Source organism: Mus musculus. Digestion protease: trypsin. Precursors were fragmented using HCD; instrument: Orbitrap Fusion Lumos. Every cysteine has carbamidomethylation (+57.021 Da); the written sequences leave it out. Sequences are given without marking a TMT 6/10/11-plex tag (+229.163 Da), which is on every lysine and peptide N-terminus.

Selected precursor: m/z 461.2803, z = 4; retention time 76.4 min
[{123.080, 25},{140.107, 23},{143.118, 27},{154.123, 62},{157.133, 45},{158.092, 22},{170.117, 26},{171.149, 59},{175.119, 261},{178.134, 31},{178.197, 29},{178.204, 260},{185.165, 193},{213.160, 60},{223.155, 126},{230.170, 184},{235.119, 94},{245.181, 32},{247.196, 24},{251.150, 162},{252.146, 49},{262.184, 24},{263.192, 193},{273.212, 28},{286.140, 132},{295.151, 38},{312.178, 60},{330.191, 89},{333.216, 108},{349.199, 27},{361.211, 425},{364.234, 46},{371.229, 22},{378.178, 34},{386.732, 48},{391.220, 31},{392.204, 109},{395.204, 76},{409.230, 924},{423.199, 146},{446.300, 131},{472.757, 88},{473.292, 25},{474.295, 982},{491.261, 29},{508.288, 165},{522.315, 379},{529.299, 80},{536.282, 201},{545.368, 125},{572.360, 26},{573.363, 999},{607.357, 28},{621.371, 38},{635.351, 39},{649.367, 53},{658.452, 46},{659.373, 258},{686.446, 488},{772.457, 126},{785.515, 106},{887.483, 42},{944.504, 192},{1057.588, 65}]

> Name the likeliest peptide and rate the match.
MLVLVLGDLHIPHR (high)

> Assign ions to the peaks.
b3 573.363, b2 474.295, y3 409.230, b4 686.446, b1 361.211, y4 522.315, y1 175.119, y5 659.373, int(LV-CO) 185.165, y8 944.504, cleaved tag 230.170, int(LH) 251.150, int(GDLH) 423.199, int(LGD) 286.140, a2 446.300, int(LH-CO) 223.155, y6 772.457, a3 545.368, y3-NH3 392.204, a1 333.216, b5 785.515, int(PH) 235.119, y5^2 330.191, y8^2 472.757, y9^2 529.299, y9 1057.588, y2 312.178, int(LV) 213.160, y6^2 386.732, int(LHI) 364.234, a4 658.452, y7 887.483, y2-NH3 295.151, y3-H2O 391.220, y1-NH3 158.092, y13^4 371.229